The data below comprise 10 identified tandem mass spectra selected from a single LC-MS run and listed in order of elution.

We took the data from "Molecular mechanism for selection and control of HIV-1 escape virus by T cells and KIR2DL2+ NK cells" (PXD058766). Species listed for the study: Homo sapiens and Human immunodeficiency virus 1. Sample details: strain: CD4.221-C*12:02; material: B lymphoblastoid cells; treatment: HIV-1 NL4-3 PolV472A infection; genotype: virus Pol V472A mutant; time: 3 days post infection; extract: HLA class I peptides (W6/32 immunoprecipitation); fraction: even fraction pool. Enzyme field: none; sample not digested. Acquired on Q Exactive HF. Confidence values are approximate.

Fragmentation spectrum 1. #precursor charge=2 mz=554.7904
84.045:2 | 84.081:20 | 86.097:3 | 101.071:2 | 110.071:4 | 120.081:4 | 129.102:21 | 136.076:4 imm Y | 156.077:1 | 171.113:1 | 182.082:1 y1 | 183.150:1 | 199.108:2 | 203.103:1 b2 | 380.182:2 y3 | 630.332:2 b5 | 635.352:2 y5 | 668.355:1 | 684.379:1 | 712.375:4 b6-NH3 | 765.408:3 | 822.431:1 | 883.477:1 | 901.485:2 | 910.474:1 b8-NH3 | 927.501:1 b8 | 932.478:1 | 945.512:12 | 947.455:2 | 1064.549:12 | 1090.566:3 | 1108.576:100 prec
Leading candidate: TTRDRVPTY
Match probability: 0.90
Competing matches: n/a
Protein match: Caspase-7 (CASP7, P55210) | Location: 50-58 | Protein's organism: Homo sapiens

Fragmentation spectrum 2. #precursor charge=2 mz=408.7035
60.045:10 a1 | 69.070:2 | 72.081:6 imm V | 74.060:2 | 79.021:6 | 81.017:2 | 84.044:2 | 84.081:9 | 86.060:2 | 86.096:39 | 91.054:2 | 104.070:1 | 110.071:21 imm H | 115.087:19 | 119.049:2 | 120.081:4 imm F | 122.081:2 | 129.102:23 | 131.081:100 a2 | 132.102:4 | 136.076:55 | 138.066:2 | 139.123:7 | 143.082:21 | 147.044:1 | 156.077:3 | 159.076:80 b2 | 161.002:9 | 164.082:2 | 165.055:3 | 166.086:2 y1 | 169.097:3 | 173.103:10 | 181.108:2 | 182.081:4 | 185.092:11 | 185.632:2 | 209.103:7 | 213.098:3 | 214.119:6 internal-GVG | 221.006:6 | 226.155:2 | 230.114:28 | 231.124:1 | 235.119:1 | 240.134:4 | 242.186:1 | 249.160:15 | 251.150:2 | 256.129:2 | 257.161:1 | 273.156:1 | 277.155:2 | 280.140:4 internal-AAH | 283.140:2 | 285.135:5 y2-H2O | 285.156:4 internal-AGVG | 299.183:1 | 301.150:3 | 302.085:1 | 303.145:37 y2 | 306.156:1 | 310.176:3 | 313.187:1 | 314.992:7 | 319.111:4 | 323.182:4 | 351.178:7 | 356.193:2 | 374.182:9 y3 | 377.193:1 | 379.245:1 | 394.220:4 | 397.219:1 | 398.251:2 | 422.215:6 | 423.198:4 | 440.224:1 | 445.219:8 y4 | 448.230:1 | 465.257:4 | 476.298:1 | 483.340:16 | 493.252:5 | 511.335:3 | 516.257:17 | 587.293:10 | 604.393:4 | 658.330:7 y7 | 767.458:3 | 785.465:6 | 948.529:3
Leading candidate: SAGVGAAHF
Match probability: 0.98
Competing matches: n/a
Protein match: Protein GREB1 (GREB1, Q4ZG55) | Location: 1602-1610 | Protein's organism: Homo sapiens

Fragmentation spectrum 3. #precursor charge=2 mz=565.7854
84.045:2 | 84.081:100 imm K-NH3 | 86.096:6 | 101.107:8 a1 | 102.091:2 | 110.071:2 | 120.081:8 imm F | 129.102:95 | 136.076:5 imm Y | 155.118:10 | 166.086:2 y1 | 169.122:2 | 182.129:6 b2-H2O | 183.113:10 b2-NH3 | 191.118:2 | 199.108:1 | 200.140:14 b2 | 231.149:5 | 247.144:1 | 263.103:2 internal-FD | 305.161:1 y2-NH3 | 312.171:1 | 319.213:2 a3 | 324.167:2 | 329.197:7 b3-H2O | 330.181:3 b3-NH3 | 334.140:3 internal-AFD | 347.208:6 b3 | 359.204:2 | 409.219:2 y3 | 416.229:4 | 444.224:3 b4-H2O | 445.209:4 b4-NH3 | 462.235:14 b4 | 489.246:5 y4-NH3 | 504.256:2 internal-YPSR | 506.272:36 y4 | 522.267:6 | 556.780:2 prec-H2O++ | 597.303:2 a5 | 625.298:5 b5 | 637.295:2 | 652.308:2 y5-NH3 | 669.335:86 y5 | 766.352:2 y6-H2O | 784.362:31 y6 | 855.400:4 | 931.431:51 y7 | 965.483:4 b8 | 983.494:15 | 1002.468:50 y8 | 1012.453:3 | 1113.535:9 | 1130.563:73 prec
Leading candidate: KAFDYPSRF
Match probability: 0.99
Competing matches: n/a
Protein match: Zinc finger protein 136 (ZNF136, P52737) | Location: 203-211 | Protein's organism: Homo sapiens

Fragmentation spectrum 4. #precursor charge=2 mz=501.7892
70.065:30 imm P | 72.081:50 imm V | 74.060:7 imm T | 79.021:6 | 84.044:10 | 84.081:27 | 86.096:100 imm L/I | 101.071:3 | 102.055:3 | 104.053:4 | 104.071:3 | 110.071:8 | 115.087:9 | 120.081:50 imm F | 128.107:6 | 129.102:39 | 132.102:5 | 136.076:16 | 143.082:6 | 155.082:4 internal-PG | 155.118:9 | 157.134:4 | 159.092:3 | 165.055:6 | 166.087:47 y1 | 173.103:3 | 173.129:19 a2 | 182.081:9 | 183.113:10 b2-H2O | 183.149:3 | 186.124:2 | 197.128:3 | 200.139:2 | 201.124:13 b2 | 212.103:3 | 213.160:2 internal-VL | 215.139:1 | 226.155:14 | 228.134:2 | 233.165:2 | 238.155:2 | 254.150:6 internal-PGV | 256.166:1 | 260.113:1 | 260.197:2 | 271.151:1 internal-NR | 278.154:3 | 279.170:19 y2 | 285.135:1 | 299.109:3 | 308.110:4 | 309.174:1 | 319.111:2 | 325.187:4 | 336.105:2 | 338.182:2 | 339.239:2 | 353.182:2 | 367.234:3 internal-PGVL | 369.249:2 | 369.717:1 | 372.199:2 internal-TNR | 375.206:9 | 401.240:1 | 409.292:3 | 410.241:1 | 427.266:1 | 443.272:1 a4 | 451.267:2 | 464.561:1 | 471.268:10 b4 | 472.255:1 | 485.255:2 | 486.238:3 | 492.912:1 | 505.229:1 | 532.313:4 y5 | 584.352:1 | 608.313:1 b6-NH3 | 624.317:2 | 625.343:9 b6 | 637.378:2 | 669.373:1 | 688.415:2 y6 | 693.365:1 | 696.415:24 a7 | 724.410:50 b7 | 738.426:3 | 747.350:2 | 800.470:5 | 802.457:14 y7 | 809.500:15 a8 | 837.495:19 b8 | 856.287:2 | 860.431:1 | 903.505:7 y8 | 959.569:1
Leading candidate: VTNRPGVLF
Match probability: 0.99
Competing matches: n/a
Protein match: Hormone-sensitive lipase (LIPE, Q05469) | Location: 434-442 | Protein's organism: Homo sapiens

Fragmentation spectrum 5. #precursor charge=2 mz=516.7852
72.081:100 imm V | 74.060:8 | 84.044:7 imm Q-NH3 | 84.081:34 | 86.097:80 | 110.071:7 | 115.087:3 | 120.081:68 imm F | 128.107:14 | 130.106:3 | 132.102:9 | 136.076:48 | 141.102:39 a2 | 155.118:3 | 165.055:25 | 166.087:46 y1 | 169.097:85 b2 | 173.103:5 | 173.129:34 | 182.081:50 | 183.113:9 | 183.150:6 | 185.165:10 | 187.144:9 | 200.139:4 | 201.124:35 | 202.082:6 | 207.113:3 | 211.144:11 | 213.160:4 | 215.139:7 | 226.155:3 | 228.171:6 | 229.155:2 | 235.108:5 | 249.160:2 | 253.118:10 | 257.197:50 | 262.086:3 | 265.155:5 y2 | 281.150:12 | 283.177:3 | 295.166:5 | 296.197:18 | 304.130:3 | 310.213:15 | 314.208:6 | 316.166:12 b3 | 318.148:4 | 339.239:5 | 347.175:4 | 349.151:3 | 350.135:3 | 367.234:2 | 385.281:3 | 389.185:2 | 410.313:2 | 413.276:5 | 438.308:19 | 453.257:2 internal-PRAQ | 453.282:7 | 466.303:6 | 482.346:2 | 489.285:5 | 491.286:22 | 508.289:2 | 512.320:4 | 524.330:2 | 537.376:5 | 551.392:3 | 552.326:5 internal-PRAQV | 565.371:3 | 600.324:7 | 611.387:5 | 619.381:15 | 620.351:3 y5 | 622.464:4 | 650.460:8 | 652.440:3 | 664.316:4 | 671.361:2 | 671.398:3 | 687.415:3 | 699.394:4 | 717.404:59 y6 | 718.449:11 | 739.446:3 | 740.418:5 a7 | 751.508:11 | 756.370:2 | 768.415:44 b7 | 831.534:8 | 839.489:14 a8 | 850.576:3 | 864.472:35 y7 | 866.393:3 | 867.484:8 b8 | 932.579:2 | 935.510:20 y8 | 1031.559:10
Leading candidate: PAFPRAQVF
Match probability: 0.99
Competing matches: n/a
Protein match: Sorting nexin-15 (SNX15, Q9NRS6) | Location: 77-85 | Protein's organism: Homo sapiens
Probably co-isolated: VTIVKPIVY (2+, m/z 516.33): y1 182.081, b2 201.124, y2 281.150, b3 314.208, b4 413.276, y4 491.286, y5 619.381, y6 718.449, b7 751.508, y7 831.534, b8 850.576, y8 932.579

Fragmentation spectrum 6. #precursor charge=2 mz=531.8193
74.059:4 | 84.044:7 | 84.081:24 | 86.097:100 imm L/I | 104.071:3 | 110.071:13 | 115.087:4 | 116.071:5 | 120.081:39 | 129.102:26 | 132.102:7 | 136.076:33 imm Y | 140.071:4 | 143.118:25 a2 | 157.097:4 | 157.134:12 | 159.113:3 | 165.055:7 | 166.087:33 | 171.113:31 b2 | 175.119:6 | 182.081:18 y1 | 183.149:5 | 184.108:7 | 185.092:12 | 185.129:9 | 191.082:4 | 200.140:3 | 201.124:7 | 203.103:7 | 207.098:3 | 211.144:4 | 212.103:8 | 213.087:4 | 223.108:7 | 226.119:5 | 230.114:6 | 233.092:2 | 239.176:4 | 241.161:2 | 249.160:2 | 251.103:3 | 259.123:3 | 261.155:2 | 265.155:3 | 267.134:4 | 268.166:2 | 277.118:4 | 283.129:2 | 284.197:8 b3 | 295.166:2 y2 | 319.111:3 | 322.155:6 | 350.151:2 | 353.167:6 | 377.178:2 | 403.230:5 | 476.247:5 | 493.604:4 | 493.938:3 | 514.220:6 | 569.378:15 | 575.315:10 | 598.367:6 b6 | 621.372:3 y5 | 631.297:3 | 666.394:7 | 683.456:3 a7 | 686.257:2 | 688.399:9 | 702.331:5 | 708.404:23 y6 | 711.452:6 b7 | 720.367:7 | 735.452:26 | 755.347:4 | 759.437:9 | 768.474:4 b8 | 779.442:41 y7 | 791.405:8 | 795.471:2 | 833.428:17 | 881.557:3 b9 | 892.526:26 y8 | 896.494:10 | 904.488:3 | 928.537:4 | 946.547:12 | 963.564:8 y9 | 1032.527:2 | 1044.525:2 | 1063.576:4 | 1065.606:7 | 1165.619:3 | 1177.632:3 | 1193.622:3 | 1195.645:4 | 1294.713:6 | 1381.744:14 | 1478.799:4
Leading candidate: VAIASRLGLY
Match probability: 0.99
Competing matches: n/a
Protein match: Calcium-transporting ATPase type 2C member 1 (ATP2C1, P98194) | Location: 578-587 | Protein's organism: Homo sapiens

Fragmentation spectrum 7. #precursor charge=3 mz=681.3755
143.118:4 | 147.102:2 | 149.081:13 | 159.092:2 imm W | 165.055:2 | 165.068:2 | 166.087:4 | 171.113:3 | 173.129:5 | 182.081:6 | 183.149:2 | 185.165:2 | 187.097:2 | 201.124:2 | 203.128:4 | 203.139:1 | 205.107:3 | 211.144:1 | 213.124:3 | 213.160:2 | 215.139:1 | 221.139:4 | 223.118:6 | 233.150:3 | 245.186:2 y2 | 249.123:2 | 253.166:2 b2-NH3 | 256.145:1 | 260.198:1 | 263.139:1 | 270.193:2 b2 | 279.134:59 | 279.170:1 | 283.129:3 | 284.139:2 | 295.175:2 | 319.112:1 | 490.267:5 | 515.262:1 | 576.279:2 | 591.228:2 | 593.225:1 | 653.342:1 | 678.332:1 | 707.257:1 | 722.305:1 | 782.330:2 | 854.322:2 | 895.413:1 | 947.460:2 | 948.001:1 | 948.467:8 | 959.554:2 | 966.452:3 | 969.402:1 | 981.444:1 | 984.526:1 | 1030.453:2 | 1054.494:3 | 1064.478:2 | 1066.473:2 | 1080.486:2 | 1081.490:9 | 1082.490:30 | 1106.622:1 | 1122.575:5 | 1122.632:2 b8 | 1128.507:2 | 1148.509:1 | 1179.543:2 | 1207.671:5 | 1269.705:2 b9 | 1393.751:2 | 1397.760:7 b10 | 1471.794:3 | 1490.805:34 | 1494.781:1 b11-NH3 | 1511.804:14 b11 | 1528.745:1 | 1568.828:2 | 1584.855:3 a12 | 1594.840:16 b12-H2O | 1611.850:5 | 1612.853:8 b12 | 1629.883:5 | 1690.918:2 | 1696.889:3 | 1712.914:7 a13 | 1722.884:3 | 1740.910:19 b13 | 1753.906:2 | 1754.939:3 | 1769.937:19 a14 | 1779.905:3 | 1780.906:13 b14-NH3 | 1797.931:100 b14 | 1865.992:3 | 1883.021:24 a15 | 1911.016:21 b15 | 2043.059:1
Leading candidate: IRPLWRHYFQNTQGLI
Match probability: 0.99
Competing matches: n/a

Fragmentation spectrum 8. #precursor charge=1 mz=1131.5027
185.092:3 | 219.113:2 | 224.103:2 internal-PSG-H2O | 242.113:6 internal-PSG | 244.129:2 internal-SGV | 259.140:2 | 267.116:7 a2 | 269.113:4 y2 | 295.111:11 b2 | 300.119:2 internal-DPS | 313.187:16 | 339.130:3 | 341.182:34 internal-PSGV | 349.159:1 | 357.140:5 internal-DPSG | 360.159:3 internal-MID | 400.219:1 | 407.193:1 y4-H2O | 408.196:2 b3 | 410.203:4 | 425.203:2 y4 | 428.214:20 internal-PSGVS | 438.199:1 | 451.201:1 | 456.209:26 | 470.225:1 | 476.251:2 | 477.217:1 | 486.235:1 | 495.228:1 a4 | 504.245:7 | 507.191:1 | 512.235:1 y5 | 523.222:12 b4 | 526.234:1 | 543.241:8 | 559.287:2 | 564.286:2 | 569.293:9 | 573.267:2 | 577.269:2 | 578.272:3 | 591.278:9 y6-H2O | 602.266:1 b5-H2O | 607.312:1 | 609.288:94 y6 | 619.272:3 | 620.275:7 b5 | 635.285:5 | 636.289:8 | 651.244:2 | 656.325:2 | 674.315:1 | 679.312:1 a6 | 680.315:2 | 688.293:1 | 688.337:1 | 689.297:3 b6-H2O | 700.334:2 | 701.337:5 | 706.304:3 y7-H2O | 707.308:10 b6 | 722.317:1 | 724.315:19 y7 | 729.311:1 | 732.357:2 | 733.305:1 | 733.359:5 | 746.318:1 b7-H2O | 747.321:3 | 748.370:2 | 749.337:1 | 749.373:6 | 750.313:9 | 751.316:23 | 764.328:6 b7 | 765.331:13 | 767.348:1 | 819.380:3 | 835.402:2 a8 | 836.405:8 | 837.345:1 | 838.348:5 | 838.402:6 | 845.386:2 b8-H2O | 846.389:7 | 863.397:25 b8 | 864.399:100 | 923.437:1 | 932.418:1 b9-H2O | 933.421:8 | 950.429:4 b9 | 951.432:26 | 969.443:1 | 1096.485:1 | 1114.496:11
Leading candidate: YMIDPSGVSY
Match probability: 0.99
Competing matches: n/a
Protein match: Proteasome subunit alpha type-3 (PSMA3, P25788) | Location: 150-159 | Protein's organism: Homo sapiens

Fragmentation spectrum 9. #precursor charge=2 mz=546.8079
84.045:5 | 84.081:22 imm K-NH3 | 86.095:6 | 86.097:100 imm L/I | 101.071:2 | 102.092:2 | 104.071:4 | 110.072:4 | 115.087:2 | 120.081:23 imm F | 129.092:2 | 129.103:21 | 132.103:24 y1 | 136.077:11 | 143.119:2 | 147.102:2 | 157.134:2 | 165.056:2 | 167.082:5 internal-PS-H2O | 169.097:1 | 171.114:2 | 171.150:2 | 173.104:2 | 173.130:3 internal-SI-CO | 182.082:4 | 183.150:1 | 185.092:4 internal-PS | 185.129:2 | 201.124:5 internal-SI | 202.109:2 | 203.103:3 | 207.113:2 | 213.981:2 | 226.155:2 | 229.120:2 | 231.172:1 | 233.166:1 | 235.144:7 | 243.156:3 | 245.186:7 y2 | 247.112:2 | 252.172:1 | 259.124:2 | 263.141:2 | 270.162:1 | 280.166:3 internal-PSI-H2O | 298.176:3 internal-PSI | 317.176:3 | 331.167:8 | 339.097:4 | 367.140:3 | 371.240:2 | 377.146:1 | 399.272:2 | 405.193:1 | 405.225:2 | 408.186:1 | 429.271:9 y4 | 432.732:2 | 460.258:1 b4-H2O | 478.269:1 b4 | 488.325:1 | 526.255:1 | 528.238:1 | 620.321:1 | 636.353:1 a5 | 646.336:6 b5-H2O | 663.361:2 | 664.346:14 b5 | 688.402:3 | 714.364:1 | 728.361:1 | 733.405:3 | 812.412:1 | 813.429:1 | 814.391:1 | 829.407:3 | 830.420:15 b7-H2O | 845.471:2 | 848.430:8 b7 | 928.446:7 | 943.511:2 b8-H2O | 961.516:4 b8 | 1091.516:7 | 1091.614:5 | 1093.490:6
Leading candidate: KTFTWPSIL
Match probability: 0.98
Competing matches: n/a
Protein match: Zinc finger protein 253 (ZNF253, O75346) | Location: 403-411 | Protein's organism: Homo sapiens

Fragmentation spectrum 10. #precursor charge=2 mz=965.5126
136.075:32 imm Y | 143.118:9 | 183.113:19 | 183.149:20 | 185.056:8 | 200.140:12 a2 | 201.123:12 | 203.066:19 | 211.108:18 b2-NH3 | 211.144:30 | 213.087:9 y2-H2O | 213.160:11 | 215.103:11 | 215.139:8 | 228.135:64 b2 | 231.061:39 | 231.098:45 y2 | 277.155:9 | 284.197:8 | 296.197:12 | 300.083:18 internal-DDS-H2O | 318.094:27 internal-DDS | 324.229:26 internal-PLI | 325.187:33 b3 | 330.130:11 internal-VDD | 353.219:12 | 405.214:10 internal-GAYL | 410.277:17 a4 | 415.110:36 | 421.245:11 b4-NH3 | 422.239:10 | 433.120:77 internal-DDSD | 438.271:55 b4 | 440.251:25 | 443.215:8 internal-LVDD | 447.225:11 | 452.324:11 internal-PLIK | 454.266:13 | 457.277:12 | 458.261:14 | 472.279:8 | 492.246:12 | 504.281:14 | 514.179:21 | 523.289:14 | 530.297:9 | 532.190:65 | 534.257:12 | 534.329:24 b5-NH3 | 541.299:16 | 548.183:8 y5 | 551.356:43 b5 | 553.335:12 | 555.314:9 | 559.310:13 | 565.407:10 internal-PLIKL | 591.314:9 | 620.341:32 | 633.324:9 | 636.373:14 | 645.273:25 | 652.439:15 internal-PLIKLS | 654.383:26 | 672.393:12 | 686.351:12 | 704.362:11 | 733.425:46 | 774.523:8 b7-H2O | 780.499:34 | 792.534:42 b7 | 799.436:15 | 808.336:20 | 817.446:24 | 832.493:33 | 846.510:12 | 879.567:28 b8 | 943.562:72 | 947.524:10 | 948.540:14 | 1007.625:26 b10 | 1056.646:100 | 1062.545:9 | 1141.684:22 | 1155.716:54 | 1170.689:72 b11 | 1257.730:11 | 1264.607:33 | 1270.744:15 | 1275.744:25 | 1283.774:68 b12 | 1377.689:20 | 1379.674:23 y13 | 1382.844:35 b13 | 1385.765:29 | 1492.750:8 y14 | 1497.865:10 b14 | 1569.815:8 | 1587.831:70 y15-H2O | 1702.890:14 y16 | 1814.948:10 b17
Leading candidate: LNPLIKLSGAYLVDDSDP
Match probability: 0.99
Competing matches: n/a
Protein match: Cation-independent mannose-6-phosphate receptor (IGF2R, P11717) | Location: 186-203 | Protein's organism: Homo sapiens